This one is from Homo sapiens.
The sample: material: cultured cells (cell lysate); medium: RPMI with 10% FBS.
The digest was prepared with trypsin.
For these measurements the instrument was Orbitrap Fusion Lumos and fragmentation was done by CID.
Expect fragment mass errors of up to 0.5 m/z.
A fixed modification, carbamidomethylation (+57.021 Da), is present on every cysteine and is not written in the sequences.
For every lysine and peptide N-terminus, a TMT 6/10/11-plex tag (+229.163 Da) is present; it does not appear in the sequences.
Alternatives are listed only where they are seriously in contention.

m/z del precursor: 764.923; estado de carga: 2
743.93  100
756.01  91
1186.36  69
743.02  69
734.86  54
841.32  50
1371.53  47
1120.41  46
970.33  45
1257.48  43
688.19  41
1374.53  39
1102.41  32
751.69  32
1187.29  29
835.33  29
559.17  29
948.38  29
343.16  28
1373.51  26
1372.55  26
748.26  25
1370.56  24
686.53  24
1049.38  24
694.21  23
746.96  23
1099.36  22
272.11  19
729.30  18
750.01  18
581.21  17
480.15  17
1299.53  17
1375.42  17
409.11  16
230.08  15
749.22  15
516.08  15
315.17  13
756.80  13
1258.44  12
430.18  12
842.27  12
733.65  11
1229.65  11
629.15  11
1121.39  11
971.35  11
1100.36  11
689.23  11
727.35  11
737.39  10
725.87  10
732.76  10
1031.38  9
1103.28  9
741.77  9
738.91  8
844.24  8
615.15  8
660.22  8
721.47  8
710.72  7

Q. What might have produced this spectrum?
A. LSEEFLTAHPR, probability 0.99

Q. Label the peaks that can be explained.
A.
- y(2), 272.11
- y(3), 409.11
- y(4), 480.15
- y(5), 581.21
- y(6), 694.21
- y(7), 841.32
- y(8), 970.33
- y(9), 1099.36
- y(10), 1186.36
- b(1), 343.16
- b(2), 430.18
- b(3), 559.17
- b(4), 688.19
- b(5), 835.33
- b(6), 948.38
- b(7), 1049.38
- b(8), 1120.41
- b(9), 1257.48
- b(9)++, 629.15
- b(7)-H2O, 1031.38
- b(8)-H2O, 1102.41
- a(1), 315.17
- a(4), 660.22
- precursor-H2O++, 756.01
- b(4) 13C, 689.23
- y(7) 13C, 842.27
- y(8) 13C, 971.35
- y(9) 13C, 1100.36
- b(8)-H2O 13C, 1103.28
- b(8) 13C, 1121.39
- y(10) 13C, 1187.29
- b(9) 13C, 1258.44

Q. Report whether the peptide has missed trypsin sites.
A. No missed cleavages.

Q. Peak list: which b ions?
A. b1, b2, b3, b4, b5, b6, b7, b8 and b9.